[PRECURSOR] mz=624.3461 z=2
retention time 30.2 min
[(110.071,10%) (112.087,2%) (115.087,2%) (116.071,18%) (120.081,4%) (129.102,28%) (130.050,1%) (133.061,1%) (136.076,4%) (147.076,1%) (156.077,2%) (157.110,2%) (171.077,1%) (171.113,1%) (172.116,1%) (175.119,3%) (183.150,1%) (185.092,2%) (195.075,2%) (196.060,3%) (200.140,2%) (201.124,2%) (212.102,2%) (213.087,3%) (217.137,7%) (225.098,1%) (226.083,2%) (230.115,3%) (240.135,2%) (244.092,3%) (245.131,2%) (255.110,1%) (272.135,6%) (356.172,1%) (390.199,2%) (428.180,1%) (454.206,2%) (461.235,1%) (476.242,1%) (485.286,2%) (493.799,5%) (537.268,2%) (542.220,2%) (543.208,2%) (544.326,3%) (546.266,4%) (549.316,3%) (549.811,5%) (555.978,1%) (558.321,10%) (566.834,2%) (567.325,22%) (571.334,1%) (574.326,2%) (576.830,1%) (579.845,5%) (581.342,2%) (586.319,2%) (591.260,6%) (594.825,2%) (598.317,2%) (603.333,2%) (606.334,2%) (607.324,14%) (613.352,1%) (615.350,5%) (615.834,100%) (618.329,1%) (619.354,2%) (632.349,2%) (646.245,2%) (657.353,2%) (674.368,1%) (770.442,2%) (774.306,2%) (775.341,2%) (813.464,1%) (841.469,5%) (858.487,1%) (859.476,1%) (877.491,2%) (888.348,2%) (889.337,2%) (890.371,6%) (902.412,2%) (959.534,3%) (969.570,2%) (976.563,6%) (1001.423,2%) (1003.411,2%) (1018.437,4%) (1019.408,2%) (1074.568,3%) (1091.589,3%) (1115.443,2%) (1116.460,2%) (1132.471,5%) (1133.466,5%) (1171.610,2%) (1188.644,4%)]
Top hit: RDVFRLAKEN (99%)
Mass error: -0.5 ppm | Matched intensity: 44% | Cleavages seen: 8 of 9 | Organism: Homo sapiens | Measured neutral mass: 1246.678 Da | Order not fixed by the main ion series: F4-R5
Labelled peaks: immonium R-NH3 112.087; immonium F 120.081; y1 133.061; internal AK 200.140; y2-H2O 244.092; b2-NH3 255.110; b2 272.135; y3 390.199; y4 461.235; b8-NH3(2+) 485.286; b8(2+) 493.799; b9-H2O(2+) 549.316; b9-NH3(2+) 549.811; b9(2+) 558.321; y5 574.326; precursor-H2O(2+) 615.350; precursor-NH3(2+) 615.834; b5-NH3 657.353; b5 674.368; b6-NH3 770.442; b7-NH3 841.469; b7 858.487; y7-H2O 859.476; y7 877.491; y8-NH3 959.534; b8-NH3 969.570; y8 976.563; y9-NH3 1074.568; y9 1091.589

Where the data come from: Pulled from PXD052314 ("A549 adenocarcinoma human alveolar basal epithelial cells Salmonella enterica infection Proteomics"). The study covers Escherichia coli and Homo sapiens. The sample: strain: A549; material: cells. No protease step here; the peptides were measured undigested. Acquisition: HCD on Orbitrap Exploris 480.